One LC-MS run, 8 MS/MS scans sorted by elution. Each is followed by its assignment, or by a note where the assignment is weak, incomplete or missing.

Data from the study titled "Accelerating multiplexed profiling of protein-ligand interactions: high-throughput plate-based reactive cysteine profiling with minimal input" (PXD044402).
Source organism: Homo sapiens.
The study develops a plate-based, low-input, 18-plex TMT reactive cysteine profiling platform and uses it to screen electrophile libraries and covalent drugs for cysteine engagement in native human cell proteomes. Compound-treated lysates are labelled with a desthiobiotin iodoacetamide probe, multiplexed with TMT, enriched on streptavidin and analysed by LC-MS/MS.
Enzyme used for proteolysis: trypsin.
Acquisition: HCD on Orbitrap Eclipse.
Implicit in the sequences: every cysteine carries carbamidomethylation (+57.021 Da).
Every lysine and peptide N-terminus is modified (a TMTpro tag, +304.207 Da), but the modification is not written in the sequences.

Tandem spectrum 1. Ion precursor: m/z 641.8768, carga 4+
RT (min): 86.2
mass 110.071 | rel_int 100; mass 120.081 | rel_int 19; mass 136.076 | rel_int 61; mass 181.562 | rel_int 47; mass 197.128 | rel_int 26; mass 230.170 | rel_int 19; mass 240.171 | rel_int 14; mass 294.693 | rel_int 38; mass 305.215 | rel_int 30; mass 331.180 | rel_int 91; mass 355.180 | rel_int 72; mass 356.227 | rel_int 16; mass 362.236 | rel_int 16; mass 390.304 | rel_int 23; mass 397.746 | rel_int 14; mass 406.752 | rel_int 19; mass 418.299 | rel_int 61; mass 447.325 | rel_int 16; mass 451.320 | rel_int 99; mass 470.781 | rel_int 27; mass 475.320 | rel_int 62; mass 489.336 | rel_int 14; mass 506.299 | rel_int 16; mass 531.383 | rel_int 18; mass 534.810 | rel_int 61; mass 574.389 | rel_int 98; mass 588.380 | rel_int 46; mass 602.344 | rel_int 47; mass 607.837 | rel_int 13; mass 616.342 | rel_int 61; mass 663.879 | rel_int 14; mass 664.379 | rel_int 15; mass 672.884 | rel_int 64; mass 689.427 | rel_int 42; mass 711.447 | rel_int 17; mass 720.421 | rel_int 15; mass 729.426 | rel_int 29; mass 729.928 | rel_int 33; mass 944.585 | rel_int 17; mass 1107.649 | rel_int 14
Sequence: GIVHTQAGYLLYAALTHK
Match confidence: 0.99
Modifications: only the fixed ones | Intensity explained: 69% | Protein: Acetyl-coenzyme A synthetase 2-like, mitochondrial (ACSS1, Q9NUB1) | Measured neutral mass: 2563.478 Da
Interpreted peaks: {"451.320": "y(1) +K", "588.380": "y(2) +H", "294.693": "y(2)^2", "689.427": "y(3) +T", "944.585": "y(6) +AAL", "1107.649": "y(7) +Y", "664.379": "y(15)^3", "362.236": "b(1) +G", "475.320": "b(2) +I", "574.389": "b(3) +V", "711.447": "b(4) +H", "356.227": "b(4)^2", "406.752": "b(5)^2 +T", "470.781": "b(6)^2 +Q", "506.299": "b(7)^2 +A", "534.810": "b(8)^2 +G", "616.342": "b(9)^2 +Y", "672.884": "b(10)^2 +L", "729.426": "b(11)^2 +L", "397.746": "b(5)-H2O^2", "663.879": "b(10)-H2O^2", "720.421": "b(11)-H2O^2", "447.325": "a(2)", "110.071": "Imm-H", "136.076": "Imm-Y", "305.215": "intact tag", "729.928": "b(11)^2 13C"}

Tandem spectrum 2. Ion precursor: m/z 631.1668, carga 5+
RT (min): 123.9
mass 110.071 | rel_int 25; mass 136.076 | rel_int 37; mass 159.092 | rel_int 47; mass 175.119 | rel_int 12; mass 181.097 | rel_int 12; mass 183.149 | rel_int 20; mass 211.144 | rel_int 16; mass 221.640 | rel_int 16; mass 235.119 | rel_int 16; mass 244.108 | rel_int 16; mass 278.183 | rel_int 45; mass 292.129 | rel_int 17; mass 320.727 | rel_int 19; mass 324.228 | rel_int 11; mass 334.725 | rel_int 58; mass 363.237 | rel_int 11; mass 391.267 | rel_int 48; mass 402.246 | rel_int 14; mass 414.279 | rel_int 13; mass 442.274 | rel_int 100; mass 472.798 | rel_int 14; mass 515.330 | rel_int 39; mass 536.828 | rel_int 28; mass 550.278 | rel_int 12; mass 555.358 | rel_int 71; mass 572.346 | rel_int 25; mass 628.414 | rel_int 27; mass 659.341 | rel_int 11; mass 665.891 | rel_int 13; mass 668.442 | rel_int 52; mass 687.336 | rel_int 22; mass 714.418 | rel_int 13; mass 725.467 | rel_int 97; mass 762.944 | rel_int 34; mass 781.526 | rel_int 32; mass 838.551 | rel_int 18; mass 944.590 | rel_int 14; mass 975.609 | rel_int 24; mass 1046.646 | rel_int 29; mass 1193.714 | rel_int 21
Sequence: HLLLYQALGWQPPHFAHLPLLLNR
Match confidence: 0.99
Modifications: only the fixed ones | Intensity explained: 96% | Protein: Nondiscriminating glutamyl-tRNA synthetase EARS2, mitochondrial (EARS2, Q5JPH6) | Measured neutral mass: 3150.798 Da
Interpreted peaks: {"175.119": "y(1) +R", "402.246": "y(3) +LN", "515.330": "y(4) +L", "628.414": "y(5) +L", "725.467": "y(6) +P", "363.237": "y(6)^2", "838.551": "y(7) +L", "975.609": "y(8) +H", "1046.646": "y(9) +A", "1193.714": "y(10) +F", "665.891": "y(11)^2 +H", "714.418": "y(12)^2 +P", "762.944": "y(13)^2 +P", "442.274": "b(1) +H", "221.640": "b(1)^2", "555.358": "b(2) +L", "278.183": "b(2)^2", "668.442": "b(3) +L", "334.725": "b(3)^2", "781.526": "b(4) +L", "391.267": "b(4)^2", "944.590": "b(5) +Y", "472.798": "b(5)^2", "536.828": "b(6)^2 +Q", "572.346": "b(7)^2 +A", "414.279": "a(1)", "183.149": "internal-LP-CO", "211.144": "internal-LP", "235.119": "internal-PH", "244.108": "internal-GW", "292.129": "internal-YQ", "324.228": "internal-LPL", "550.278": "internal-PPHFA", "687.336": "internal-PPHFAH", "110.071": "Imm-H", "136.076": "Imm-Y", "159.092": "Imm-W"}

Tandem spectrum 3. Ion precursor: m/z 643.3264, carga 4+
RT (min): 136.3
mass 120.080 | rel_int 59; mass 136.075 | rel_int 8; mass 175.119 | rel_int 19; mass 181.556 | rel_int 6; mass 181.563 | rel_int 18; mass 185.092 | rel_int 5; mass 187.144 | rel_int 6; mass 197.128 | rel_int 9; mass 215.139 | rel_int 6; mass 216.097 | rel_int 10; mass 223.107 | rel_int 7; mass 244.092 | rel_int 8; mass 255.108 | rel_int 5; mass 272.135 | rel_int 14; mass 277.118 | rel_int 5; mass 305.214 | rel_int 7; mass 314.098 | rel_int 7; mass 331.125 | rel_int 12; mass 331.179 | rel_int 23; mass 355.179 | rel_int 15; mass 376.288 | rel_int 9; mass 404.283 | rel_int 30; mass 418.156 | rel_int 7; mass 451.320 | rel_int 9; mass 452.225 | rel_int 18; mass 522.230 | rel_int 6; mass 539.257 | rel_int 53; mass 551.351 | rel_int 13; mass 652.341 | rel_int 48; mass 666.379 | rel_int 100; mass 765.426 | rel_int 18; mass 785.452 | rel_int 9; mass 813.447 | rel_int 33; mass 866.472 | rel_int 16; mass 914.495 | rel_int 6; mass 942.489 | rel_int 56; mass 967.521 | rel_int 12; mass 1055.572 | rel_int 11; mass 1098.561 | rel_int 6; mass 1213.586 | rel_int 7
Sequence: VFDFELSSQDMTTLLSYNR
Match confidence: 0.99
Modifications: only the fixed ones | Intensity explained: 87% | Protein: Aldo-keto reductase family 1 member B1 (AKR1B1, P15121) | Measured neutral mass: 2569.276 Da
Interpreted peaks: {"175.119": "y(1) +R", "452.225": "y(3) +YN", "539.257": "y(4) +S", "652.341": "y(5) +L", "765.426": "y(6) +L", "866.472": "y(7) +T", "967.521": "y(8) +T", "1098.561": "y(9) +M", "1213.586": "y(10) +D", "404.283": "b(1) +V", "551.351": "b(2) +F", "666.379": "b(3) +D", "813.447": "b(4) +F", "942.489": "b(5) +E", "1055.572": "b(6) +L", "272.135": "y(2)-NH3", "522.230": "y(4)-NH3", "376.288": "a(1)", "785.452": "a(4)", "914.495": "a(5)", "187.144": "internal-TL-CO", "197.128": "internal-TL-H2O", "215.139": "internal-TL", "216.097": "internal-SQ", "244.092": "internal-QD", "277.118": "internal-FE", "331.125": "internal-SQD", "418.156": "internal-SSQD", "120.080": "Imm-F", "136.075": "Imm-Y", "305.214": "intact tag"}

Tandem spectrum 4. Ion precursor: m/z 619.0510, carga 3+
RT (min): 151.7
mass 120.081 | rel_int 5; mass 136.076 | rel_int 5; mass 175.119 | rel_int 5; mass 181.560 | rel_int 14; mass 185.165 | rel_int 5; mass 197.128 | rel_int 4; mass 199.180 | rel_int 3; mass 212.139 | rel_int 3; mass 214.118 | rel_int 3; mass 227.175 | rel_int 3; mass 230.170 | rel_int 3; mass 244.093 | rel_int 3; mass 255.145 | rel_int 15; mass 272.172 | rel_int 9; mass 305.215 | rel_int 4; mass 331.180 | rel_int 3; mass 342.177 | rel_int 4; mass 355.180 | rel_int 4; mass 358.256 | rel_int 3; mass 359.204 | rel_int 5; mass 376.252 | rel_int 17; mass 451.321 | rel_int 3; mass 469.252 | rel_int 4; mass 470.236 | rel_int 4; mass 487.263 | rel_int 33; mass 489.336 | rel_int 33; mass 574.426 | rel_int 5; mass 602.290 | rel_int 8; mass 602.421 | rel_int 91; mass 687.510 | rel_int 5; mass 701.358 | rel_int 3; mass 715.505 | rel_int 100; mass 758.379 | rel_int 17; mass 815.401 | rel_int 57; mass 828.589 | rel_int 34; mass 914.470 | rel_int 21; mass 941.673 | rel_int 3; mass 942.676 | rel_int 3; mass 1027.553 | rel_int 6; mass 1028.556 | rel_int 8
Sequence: ALLLLLVGGVDQSPR
Match confidence: 0.99
Modifications: only the fixed ones | Intensity explained: 90% | Protein: DNA replication licensing factor MCM7 (MCM7, P33993) | Measured neutral mass: 1854.131 Da
Interpreted peaks: {"175.119": "y(1) +R", "272.172": "y(2) +P", "359.204": "y(3) +S", "487.263": "y(4) +Q", "602.290": "y(5) +D", "701.358": "y(6) +V", "758.379": "y(7) +G", "815.401": "y(8) +G", "914.470": "y(9) +V", "1027.553": "y(10) +L", "376.252": "b(1) +A", "489.336": "b(2) +L", "602.421": "b(3) +L", "715.505": "b(4) +L", "828.589": "b(5) +L", "941.673": "b(6) +L", "255.145": "y(2)-NH3", "342.177": "y(3)-NH3", "469.252": "y(4)-H2O", "470.236": "y(4)-NH3", "574.426": "a(3)", "687.510": "a(4)", "199.180": "internal-LL-CO", "214.118": "internal-VGG", "227.175": "internal-LL", "244.093": "internal-DQ", "305.215": "intact tag", "1028.556": "y(10) 13C"}

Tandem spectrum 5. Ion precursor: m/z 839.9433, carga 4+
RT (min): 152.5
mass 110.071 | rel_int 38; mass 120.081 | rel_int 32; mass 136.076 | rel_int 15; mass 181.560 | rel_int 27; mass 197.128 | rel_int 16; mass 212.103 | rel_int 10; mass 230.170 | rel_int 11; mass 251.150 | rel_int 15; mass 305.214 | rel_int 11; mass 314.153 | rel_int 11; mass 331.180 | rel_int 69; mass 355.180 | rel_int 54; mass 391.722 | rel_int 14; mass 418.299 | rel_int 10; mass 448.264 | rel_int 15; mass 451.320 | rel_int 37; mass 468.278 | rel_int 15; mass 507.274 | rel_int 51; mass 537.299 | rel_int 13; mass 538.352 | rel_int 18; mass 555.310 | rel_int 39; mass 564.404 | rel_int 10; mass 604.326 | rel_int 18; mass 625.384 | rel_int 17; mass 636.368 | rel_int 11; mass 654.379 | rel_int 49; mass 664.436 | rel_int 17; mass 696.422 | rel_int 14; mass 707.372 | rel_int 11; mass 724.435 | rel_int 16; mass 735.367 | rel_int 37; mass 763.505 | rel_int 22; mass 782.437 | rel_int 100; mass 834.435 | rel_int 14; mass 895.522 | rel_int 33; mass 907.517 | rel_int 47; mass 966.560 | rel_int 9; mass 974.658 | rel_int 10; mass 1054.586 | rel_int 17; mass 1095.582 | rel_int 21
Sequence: YSVQLMSFVYNLSDTHLFPNASSK
Match confidence: 0.90
Modifications: only the fixed ones | Intensity explained: 56% | Protein: Lysosome-associated membrane glycoprotein 1 (LAMP1, P11279) | Measured neutral mass: 3355.744 Da
Interpreted peaks: {"451.320": "y(1) +K", "538.352": "y(2) +S", "625.384": "y(3) +S", "696.422": "y(4) +A", "907.517": "y(6) +PN", "1054.586": "y(7) +F", "468.278": "b(1) +Y", "555.310": "b(2) +S", "654.379": "b(3) +V", "782.437": "b(4) +Q", "895.522": "b(5) +L", "537.299": "b(2)-H2O", "636.368": "b(3)-H2O", "1095.582": "b(7)-H2O", "212.103": "internal-PN", "251.150": "internal-HL", "110.071": "Imm-H", "120.081": "Imm-F", "136.076": "Imm-Y", "305.214": "intact tag"}

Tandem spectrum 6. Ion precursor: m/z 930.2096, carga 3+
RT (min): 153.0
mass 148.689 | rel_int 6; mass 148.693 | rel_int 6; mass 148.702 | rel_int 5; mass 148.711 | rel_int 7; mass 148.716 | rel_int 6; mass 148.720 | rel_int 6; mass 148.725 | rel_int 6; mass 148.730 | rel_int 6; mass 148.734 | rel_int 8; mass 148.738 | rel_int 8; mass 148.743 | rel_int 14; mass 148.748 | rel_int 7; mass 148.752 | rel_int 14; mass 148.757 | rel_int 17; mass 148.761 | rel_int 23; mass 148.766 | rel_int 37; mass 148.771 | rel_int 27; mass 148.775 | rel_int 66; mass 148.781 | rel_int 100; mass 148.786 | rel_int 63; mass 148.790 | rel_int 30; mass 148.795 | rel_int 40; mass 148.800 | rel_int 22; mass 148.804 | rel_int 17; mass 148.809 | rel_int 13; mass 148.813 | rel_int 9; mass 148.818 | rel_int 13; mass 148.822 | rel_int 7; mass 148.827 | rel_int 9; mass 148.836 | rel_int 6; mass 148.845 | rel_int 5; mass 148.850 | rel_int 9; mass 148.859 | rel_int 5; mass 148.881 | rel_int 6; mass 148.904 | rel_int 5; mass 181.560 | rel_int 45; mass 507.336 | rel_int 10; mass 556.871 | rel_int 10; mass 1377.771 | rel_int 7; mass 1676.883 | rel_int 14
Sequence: KYLVPSDITVAQFMWIIR
Match confidence: 0.60
Measured neutral mass: 2787.607 Da
Interpreted peaks: {"1377.771": "y(11)", "1676.883": "y(14) +PSD", "507.336": "b(3)^2 +KYL", "556.871": "b(4)^2 +V"}

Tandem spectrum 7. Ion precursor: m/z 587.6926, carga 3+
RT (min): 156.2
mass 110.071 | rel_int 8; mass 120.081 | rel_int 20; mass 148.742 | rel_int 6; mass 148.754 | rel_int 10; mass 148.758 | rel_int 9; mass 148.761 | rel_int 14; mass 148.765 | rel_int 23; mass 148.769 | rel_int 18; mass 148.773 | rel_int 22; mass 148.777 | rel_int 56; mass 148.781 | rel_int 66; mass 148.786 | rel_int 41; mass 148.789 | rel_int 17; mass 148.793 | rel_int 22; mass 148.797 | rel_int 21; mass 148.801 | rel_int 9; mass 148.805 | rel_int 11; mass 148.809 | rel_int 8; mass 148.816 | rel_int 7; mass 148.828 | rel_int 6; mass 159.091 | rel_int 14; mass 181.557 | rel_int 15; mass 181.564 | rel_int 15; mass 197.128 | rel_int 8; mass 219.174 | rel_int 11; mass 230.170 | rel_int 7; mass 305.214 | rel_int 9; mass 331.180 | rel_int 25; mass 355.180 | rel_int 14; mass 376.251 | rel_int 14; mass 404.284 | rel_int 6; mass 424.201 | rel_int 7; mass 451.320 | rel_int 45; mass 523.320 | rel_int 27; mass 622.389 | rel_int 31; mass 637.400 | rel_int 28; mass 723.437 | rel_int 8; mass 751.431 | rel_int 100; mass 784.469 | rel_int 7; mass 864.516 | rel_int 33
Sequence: AFVELLFWK
Match confidence: 0.99
Modifications: only the fixed ones | Intensity explained: 41% | Protein: Protein timeless homolog (TIMELESS, Q9UNS1) | Measured neutral mass: 1760.056 Da
Interpreted peaks: {"451.320": "y(1) +K", "637.400": "y(2) +W", "784.469": "y(3) +F", "376.251": "b(1) +A", "523.320": "b(2) +F", "622.389": "b(3) +V", "751.431": "b(4) +E", "864.516": "b(5) +L", "723.437": "a(4)", "120.081": "Imm-F", "159.091": "Imm-W", "305.214": "intact tag"}

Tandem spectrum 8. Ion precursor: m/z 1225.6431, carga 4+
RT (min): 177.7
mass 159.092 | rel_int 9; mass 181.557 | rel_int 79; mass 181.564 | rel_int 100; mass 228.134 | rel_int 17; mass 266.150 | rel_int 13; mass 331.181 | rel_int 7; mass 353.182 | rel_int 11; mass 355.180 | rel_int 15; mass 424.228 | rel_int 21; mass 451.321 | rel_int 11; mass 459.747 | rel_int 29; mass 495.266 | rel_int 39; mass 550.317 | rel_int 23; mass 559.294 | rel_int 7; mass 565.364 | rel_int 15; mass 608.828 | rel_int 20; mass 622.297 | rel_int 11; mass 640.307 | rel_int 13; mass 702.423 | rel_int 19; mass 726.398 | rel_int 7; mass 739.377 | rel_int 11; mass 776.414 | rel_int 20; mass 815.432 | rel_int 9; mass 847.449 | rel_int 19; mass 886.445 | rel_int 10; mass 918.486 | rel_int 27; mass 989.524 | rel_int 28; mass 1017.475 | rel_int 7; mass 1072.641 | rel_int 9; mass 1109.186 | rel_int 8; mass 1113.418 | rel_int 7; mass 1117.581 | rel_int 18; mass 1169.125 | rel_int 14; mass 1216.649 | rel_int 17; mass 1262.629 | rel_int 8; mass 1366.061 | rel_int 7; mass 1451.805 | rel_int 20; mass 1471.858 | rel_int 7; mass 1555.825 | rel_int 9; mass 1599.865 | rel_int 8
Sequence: GSTPEAAAQVVQWVSFADSDIVPPASTWVFPTLGIMHHNK
Match confidence: 0.90
Modifications: only the fixed ones | Intensity explained: 38% | Protein: Elongation factor 1-gamma (EEF1G, P26641) | Measured neutral mass: 4898.543 Da
Interpreted peaks: {"451.321": "y(1) +K", "565.364": "y(2) +N", "702.423": "y(3) +H", "1451.805": "y(10)", "1169.125": "y(18)^2", "550.317": "b(3) +GST", "776.414": "b(5) +PE", "847.449": "b(6) +A", "918.486": "b(7) +A", "989.524": "b(8) +A", "1117.581": "b(9) +Q", "1216.649": "b(10) +V", "266.150": "internal-PPA", "353.182": "internal-PPAS", "640.307": "internal-PPASTW", "159.092": "Imm-W"}